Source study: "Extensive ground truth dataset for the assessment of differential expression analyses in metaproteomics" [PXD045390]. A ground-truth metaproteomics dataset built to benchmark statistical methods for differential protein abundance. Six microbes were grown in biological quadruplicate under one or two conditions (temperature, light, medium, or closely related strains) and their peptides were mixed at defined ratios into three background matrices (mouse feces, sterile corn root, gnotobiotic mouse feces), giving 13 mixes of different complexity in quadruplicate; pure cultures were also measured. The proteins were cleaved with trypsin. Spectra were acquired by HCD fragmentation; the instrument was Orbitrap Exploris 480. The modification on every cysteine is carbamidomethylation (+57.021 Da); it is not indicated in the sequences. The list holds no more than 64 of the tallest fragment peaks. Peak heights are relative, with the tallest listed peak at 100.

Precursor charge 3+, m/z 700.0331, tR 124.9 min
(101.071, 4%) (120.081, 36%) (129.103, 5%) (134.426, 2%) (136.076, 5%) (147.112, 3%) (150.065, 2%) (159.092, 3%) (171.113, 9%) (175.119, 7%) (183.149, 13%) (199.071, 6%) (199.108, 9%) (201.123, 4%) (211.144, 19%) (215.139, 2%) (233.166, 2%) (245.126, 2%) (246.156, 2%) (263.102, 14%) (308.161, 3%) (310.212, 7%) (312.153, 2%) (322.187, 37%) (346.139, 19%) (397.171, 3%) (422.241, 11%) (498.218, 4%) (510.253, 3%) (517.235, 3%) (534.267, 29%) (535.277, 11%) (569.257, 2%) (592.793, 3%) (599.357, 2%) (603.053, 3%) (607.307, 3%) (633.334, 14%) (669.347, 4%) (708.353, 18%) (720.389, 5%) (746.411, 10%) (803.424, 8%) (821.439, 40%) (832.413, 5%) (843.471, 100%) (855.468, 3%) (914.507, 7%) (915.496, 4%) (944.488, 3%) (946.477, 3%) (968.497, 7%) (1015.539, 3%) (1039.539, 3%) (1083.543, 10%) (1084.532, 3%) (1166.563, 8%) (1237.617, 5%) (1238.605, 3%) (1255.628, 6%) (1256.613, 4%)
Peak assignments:
y1: 175.119
y2: 322.187
y4: 534.267
y5: 633.334
y6: 746.411
y7: 843.471
y7^2: 422.241
y8: 914.507
b2: 199.108
b5: 498.218
b7: 708.353
b8: 821.439
b9: 968.497
b10: 1083.543
b12: 1255.628
y4-NH3: 517.235
y5-H2O^2: 308.161
b8-H2O: 803.424
b11-H2O: 1166.563
b12-H2O: 1237.617
a2: 171.113
PL-CO internal: 183.149
PL internal: 211.144
FD internal: 263.102
PLV internal: 310.212
VPD internal: 312.153
PPDS internal: 397.171
PDSPL internal: 510.253
PPDSPL internal: 607.307
F immonium: 120.081
Candidate: TPPDSPLLFDTAPLVPDFR
Conf.: almost certain, 99%
Chemical formula: C98H148N22O29 | Theoretical neutral mass: 2097.0783 Da | Precursor error: -0.4 ppm | Matched intensity: 78% | Bonds covered: 13 of 18 | Residues the ladder does not order: T1-P2, P3-S5, P6-L7, P16-D17